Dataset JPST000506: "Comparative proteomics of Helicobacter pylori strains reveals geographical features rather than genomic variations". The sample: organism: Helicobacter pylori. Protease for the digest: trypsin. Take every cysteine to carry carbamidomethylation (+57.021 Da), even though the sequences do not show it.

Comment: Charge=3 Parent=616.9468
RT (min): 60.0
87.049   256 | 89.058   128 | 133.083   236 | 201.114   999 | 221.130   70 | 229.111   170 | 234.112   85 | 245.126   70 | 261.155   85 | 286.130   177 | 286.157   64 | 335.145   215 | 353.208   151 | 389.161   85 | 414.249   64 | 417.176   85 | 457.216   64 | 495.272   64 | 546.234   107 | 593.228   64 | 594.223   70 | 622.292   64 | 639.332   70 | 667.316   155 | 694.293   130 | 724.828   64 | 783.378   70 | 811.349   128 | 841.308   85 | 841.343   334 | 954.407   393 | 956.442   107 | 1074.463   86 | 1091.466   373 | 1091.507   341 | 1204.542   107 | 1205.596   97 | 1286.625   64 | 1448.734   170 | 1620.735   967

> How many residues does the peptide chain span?
Length: 15 residues.

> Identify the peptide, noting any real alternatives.
1. DLGDLMIHLFTEECR | 99%

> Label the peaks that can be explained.
y2	335.145
y4	593.228
y5	694.293
y6	841.343
y7	954.407
y8	1091.507
y8^2	546.234
y9	1204.542
y11	1448.734
y11^2	724.828
y13	1620.735
b2	229.111
b3	286.130
y8-17	1074.463
a2	201.114
int LM	245.126
int LF	261.155
int GDLM	417.176
int LMIH	495.272